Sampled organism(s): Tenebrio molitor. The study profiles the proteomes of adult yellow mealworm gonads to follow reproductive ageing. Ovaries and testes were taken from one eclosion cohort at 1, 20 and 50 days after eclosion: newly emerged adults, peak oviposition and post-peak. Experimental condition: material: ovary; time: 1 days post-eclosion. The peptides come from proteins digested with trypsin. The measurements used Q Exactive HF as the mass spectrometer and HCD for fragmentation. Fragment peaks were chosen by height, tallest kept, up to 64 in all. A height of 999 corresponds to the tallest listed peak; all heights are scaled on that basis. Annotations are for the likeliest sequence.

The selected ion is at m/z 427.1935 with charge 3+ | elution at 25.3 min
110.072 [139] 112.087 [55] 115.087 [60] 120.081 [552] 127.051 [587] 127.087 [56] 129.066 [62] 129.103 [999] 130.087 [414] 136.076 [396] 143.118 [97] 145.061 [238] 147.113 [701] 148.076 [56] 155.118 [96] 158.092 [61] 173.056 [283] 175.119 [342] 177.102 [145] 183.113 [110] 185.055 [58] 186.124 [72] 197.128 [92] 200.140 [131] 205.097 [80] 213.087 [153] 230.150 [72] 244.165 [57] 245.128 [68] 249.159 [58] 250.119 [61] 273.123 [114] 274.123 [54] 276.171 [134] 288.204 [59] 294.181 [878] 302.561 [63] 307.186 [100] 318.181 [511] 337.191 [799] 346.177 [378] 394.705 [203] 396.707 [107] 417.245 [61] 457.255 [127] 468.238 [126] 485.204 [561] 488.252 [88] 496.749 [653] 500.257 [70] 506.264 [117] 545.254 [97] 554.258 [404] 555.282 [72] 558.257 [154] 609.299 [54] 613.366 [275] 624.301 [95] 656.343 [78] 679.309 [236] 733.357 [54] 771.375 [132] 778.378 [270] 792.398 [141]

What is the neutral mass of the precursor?
(m/z − 1.00728) × 3 = 1278.559 Da.

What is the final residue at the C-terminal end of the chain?
That is arginine (R).

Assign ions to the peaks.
{"y1+ +R": 175.119, "y6++": 337.191, "y7++ +D": 394.705, "y8++ +F": 468.238, "y9++ +G": 496.749, "y10++ +D": 554.258, "b2+ +GD": 173.056, "y1-NH3+": 158.092, "y4-NH3+": 500.257, "y6-NH3+": 656.343, "y7-NH3+": 771.375, "y10-H2O++": 545.254, "a2+": 145.061, "Imm-R-NH3": 112.087, "Imm-F": 120.081}

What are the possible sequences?
1. GDDGFDGVRGER 0.99

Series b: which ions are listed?
b2.

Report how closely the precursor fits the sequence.
The m/z should be 427.1936 in theory, so the error is -0.2 ppm.

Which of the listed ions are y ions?
y1, y6, y7, y8, y9 and y10.